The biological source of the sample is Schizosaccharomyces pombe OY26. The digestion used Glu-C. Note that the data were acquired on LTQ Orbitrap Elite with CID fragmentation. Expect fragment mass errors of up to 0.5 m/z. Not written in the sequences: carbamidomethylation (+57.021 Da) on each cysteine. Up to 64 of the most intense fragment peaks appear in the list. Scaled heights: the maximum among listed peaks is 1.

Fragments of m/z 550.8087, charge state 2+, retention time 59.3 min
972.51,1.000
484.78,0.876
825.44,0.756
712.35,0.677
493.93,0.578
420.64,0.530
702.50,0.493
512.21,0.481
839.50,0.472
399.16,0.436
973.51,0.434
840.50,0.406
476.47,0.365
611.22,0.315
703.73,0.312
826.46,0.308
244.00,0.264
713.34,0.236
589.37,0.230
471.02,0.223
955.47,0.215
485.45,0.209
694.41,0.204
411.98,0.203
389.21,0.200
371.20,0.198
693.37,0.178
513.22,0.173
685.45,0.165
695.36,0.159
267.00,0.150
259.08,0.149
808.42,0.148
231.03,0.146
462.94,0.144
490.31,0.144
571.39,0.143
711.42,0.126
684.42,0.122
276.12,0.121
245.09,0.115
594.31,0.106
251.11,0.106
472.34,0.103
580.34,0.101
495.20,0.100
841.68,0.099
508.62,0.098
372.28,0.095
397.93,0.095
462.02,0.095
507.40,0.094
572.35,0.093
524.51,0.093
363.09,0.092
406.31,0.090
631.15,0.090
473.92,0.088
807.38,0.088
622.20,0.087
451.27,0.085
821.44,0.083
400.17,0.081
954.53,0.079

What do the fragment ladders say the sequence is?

The neutral mass is 1099.603 Da for the 2+ precursor at m/z 550.8087.

With water plus a proton (19.018) as the starting point, the y ladder from the C-terminus reads:
y? 399.16: +380.14 = an open gap
y? 512.21: +113.05 = L/I
y? 611.22: +99.01 = V
y? 712.35: +101.13 = T
y? 825.44: +113.09 = L/I
y? 972.51: +147.07 = F
Whole peptide (MH+) minus the last y ion: 128.10 = K/Q

b-ion series, N-terminus onward, starting at 1.007 (a proton):
b2 276.12: +275.11 = a gap (could be C(+57.02) + D, or F + K/Q, or K/Q + M(+15.99), in either order)
b3 389.21: +113.09 = L/I
b4 490.31: +101.10 = T
b5 589.37: +99.06 = V
b6 702.50: +113.13 = L/I
b7 839.50: +137.00 = H
Taking water and the last b ion from MH+ leaves 243.10 = a gap (could be D + K/Q, or E + N, or G + W, or R + S, in either order)

Reading, N- to C-terminus: (K/Q)FLTVLH<243.10> (unresolved stretches are given as masses). L = Leu or Ile.

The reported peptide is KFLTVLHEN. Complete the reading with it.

243.10 = EN (calculated 243.086)
The whole peptide comes to 1099.603 Da, against 1099.603 measured.

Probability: 0.99
Ions assigned: 259.08 -> b2-NH3, 276.12 -> b2, 371.20 -> b3-H2O, 389.21 -> b3, 399.16 -> y3, 400.17 -> y3 iso1, 472.34 -> b4-H2O, 484.78 -> b8++, 490.31 -> b4, 495.20 -> y4-NH3, 512.21 -> y4, 513.22 -> y4 iso1, 571.39 -> b5-H2O, 589.37 -> b5, 594.31 -> y5-NH3, 611.22 -> y5, 684.42 -> b6-H2O, 685.45 -> b6-NH3, 702.50 -> b6, 712.35 -> y6, 713.34 -> y6 iso1, 808.42 -> y7-NH3, 821.44 -> b7-H2O, 825.44 -> y7, 826.46 -> y7 iso1, 839.50 -> b7, 954.53 -> y8-H2O, 955.47 -> y8-NH3, 972.51 -> y8, 973.51 -> y8 iso1